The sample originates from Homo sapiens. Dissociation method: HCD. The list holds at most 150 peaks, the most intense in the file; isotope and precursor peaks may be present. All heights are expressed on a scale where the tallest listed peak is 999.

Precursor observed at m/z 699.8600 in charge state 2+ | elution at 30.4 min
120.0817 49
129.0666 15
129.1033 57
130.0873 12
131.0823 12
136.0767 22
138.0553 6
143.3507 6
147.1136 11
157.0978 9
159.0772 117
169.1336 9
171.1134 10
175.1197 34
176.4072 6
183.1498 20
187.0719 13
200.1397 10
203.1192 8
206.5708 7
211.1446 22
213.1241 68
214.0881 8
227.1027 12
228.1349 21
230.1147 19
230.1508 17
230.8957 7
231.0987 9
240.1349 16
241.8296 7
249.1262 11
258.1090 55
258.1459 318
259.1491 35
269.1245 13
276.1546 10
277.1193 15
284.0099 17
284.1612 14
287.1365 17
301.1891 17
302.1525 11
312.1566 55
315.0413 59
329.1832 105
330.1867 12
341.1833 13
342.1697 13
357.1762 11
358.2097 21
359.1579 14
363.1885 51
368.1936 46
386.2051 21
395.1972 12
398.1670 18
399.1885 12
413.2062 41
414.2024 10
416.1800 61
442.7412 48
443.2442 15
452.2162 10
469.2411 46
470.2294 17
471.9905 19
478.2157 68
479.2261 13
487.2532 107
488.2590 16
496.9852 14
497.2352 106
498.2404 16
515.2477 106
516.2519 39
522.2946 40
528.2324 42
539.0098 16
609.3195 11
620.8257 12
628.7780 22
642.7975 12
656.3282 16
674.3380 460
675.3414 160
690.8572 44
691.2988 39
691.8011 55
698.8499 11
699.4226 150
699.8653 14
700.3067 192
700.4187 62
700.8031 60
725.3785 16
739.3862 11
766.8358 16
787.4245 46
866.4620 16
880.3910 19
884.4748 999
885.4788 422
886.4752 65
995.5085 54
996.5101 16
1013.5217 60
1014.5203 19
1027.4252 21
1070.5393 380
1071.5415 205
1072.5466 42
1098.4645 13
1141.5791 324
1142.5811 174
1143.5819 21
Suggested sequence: TGVAGEPLPVDSEK
Confidence in the match: very high, 99%
Cleavages seen: 11 of 13 | Protein match: DNA polymerase beta (POLB, P06746) | Position in protein: 304-317
Explained peaks: 129.0666 is internal AG | 129.1033 is y1-18 | 130.0873 is y1-17 | 131.0823 is a2 | 147.1136 is y1 | 157.0978 is internal GV | 159.0772 is b2 | 171.1134 is internal VA | 183.1498 is internal PL-28 | 187.0719 is internal GE | 211.1446 is internal PL | 227.1027 is internal EP | 228.1349 is internal GVA | 230.1508 is a3 | 240.1349 is b3-18 | 258.1090 is internal AGE | 258.1459 is b3 | 259.1491 is b3+i | 276.1546 is y2 | 301.1891 is a4 | 312.1566 is internal PVD | 329.1832 is b4 | 330.1867 is b4+i | 357.1762 is internal VAGE | 358.2097 is a5 | 363.1885 is y3 | 368.1936 is b5-18 | 386.2051 is b5 | 399.1885 is internal PVDS | 442.7412 is y8^2 | 443.2442 is y8^2+i | 478.2157 is y4 | 487.2532 is a6 | 488.2590 is a6+i | 497.2352 is b6-18 | 498.2404 is b6-18+i | 515.2477 is b6 | 516.2519 is b6+i | 522.2946 is internal PLPVD | 528.2324 is internal PVDSE | 620.8257 is y12^2 | 656.3282 is y6-18 | 674.3380 is y6 | 675.3414 is y6+i | 690.8572 is precursor-18^2 | 699.8653 is precursor^2 | 725.3785 is b8 | 787.4245 is y7 | 866.4620 is y8-18 | 884.4748 is y8 | 885.4788 is y8+i | 886.4752 is y8+2i | 995.5085 is y9-18 | 996.5101 is y9-18+i | 1013.5217 is y9 | 1014.5203 is y9+i | 1070.5393 is y10 | 1071.5415 is y10+i | 1072.5466 is y10+2i | 1141.5791 is y11 | 1142.5811 is y11+i | 1143.5819 is y11+2i